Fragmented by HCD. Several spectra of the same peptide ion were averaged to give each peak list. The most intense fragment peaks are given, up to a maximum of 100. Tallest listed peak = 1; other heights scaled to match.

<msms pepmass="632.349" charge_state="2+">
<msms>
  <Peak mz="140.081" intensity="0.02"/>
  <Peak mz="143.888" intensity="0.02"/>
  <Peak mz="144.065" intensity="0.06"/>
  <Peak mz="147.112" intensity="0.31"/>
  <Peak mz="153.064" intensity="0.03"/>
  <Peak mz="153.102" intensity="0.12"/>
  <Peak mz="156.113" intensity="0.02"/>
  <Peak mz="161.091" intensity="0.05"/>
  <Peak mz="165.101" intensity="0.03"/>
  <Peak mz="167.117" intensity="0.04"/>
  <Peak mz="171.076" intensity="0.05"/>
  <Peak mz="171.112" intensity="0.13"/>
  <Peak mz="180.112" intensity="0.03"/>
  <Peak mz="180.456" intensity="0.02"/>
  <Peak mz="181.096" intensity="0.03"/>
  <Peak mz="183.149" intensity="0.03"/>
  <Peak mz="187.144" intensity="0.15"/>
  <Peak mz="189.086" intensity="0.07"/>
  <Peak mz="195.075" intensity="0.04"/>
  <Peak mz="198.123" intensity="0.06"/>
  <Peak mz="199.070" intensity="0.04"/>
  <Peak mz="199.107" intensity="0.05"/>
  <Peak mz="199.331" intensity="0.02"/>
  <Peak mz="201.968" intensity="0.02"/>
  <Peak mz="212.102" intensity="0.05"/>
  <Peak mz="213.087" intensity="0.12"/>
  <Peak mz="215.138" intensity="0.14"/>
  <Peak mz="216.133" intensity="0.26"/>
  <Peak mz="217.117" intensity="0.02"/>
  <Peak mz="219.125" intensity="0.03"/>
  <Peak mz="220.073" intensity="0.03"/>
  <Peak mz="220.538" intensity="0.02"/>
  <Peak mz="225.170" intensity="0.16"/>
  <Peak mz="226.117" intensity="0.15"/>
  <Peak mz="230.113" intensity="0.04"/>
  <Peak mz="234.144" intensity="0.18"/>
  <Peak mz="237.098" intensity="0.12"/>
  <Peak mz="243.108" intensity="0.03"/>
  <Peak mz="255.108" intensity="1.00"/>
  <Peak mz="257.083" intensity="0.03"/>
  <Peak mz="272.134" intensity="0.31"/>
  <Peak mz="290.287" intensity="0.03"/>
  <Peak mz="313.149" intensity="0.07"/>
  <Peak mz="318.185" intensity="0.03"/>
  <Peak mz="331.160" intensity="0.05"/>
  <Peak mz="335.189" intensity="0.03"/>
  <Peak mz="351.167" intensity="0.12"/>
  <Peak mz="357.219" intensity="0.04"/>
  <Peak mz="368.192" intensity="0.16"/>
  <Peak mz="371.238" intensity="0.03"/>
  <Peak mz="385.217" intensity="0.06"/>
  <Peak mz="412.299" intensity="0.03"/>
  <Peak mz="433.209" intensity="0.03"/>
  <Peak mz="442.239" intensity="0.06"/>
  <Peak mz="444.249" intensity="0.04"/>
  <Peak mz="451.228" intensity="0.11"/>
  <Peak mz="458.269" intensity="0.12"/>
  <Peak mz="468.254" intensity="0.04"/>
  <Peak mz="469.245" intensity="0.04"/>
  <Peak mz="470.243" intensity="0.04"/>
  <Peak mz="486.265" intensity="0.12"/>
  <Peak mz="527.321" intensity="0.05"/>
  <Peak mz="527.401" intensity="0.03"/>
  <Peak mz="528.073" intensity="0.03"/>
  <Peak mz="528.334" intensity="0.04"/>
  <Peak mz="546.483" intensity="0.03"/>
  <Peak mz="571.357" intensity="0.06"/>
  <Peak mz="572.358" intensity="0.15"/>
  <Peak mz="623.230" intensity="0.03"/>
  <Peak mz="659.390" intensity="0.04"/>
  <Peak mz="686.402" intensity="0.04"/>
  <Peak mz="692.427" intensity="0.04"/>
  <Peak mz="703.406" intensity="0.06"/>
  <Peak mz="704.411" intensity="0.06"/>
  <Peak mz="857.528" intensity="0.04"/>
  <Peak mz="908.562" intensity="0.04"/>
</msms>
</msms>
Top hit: DRLTISKDTSK
Estimated confidence: very strong
Lower-ranked matches: n/a
Elemental formula: C52H94N16O20 | Calculated monoisotopic mass: 1262.6830 Da | Bonds covered: 6 of 10 | Order taken from the database: D1-R2, I5-D8
Identified fragments:
147.112	y1
161.091	int TS-CO
171.076	int TS-H2O
187.144	int LT-CO
189.086	int TS
215.138	int LT
216.133	y2-H2O
217.117	y2-NH3
234.144	y2
255.108	b2-NH3
272.134	b2
313.149	int SKD-H2O
331.160	int SKD
335.189	y3
357.219	a3
368.192	b3-NH3
371.238	int RLT
385.217	b3
444.249	int ISKD
458.269	a4
468.254	b4-H2O
486.265	b4